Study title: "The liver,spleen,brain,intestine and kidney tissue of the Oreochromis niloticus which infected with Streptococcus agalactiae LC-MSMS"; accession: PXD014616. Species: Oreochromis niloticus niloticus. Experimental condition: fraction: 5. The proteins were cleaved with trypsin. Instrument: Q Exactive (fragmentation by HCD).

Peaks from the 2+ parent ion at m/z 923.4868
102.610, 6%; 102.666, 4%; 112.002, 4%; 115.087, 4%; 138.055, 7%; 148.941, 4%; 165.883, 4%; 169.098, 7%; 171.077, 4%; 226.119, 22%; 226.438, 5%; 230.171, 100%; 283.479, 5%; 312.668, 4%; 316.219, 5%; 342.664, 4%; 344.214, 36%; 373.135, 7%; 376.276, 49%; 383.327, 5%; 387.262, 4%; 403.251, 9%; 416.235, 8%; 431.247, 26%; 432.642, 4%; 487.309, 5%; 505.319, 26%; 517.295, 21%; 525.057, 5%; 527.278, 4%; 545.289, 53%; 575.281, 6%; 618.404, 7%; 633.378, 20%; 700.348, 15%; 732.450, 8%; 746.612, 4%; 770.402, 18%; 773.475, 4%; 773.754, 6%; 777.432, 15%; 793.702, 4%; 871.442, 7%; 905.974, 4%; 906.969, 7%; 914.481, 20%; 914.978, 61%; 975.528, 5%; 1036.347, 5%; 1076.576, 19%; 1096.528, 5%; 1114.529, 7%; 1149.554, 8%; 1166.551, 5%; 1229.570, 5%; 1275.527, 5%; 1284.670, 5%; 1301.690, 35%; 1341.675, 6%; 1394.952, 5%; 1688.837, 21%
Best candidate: (tmt)-NSNPQTNENLEK(tmt)
Est. probability: 99%
Mods: a TMT 6/10/11-plex tag on the N-terminus and a TMT 6/10/11-plex tag on K12
Molecular formula: C71[13C]8H130N20[15N]2O28
Monoisotopic mass: 1844.9634 Da
Error: -2.4 ppm
Cleavages seen: 9 of 11
Source protein: Chloride intracellular channel protein (CLIC1, I3KUE9)
Residues: 121-132
Species: Oreochromis niloticus
Residues the ladder does not order: P4-Q5, N7-E8
Assignments:
230.171 whole tag
914.978 precursor-NH3^2
545.289 b3
376.276 y1
344.214 b1
1301.690 y9
431.247 b2
505.319 y2
226.119 internal-PQ
517.295 a3
914.481 precursor-H2O^2
1076.576 y7
770.402 b5
403.251 a2
732.450 y4
618.404 y3
871.442 b6
1114.529 b8
1341.675 b10
975.528 y6
1284.670 y9-NH3
487.309 y2-H2O
1096.528 b8-H2O
316.219 a1
527.278 b3-H2O